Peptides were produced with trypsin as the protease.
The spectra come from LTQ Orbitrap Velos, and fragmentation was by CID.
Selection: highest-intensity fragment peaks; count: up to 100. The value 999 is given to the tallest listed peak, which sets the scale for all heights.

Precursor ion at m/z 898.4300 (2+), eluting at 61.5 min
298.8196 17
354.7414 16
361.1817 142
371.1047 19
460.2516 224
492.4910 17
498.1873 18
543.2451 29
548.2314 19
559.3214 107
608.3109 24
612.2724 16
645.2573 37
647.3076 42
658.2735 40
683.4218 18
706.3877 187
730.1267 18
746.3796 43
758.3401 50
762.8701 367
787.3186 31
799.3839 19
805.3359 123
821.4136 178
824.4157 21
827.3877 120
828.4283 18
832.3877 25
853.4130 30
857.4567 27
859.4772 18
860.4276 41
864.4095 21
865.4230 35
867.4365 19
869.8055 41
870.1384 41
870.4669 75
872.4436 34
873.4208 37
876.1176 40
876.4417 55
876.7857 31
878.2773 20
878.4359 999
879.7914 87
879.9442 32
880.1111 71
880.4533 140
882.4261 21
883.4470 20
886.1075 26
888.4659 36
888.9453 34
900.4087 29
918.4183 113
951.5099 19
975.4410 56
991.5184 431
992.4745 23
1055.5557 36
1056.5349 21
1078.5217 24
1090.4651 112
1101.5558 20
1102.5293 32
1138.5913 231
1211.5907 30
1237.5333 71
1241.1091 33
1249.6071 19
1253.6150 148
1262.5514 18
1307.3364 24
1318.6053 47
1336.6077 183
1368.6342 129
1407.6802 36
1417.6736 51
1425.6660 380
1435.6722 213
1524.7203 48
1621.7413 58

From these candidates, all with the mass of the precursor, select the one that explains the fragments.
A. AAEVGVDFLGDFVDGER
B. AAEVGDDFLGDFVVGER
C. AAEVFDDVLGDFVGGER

AAEVGDDFLGDFVVGER, labeled B. b and y ions matched: 8 for A, 24 for B and 7 for C.

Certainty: 0.99
Peak identities: 361.1817: y3, 460.2516: y4, 543.2451: b6, 559.3214: y5, 658.2735: b7, 706.3877: y6, 762.8701: y14²⁺, 787.3186: b8-H2O, 805.3359: b8, 821.4136: y7, 827.3877: y15²⁺, 860.4276: y8-H2O, 878.4359: y8, 900.4087: b9-H2O, 918.4183: b9, 975.4410: b10, 991.5184: y9, 1090.4651: b11, 1138.5913: y10, 1237.5333: b12, 1253.6150: y11, 1318.6053: b13-H2O, 1336.6077: b13, 1368.6342: y12, 1407.6802: a14, 1417.6736: b14-H2O, 1425.6660: y13, 1435.6722: b14, 1524.7203: y14, 1621.7413: b16